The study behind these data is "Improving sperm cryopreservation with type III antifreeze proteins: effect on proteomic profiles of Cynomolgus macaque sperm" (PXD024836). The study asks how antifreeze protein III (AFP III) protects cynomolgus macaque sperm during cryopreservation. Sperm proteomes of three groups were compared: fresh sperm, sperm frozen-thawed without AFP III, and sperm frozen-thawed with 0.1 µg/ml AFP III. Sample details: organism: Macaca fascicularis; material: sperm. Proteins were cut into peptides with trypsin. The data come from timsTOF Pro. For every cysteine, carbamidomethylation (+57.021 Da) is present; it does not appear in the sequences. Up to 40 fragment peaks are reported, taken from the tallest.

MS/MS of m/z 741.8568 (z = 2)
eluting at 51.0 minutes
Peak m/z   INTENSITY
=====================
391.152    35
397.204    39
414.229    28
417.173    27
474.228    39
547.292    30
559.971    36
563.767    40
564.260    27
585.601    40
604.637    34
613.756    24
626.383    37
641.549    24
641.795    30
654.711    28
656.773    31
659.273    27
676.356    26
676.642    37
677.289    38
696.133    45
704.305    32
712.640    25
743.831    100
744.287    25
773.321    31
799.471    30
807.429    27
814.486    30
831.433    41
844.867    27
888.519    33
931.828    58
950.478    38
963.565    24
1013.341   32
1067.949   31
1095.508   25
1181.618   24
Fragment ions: [(807.43, "y7"), (641.80, "y12(2+)")]
Peptide matches:
* SISAMEGIM[+15.9949]EALSK - toss-up
* SISAM[+15.9949]EGIMEALSK - long shot